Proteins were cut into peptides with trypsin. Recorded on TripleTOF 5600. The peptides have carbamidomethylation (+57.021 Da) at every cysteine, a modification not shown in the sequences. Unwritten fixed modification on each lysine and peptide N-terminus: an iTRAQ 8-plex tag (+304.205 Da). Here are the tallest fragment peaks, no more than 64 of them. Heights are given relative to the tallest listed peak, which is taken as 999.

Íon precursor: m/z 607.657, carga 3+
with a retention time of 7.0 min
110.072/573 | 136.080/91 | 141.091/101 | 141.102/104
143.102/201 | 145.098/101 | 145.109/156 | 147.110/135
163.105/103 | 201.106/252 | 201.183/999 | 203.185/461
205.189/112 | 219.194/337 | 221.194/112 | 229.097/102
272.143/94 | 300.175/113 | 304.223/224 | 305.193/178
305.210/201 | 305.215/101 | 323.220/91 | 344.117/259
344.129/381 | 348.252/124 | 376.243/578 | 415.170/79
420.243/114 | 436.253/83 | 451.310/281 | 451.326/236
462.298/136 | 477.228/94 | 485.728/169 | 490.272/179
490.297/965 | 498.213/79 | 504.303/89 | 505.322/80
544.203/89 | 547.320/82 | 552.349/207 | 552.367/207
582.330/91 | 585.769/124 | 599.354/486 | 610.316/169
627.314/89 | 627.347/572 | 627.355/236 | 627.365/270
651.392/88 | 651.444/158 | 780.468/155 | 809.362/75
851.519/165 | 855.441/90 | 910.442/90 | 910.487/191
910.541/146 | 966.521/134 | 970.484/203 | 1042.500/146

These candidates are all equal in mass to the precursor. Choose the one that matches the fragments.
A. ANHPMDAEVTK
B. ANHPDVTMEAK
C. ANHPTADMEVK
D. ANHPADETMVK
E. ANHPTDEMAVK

Best fit: A

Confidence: very high, 99%
Peaks accounted for: 110.072 = immonium H; 305.215 = cleaved tag; 344.129 = internal PMD; 348.252 = a1; 376.243 = b1; 415.170 = internal PMDA; 451.326 = y1; 462.298 = a2; 477.228 = b6-NH3^2+; 490.297 = b2; 552.367 = y2; 585.769 = b8^2+; 599.354 = a3; 610.316 = b3-NH3; 627.355 = b3; 651.444 = y3; 780.468 = y4; 851.519 = y5; 855.441 = b5; 970.484 = b6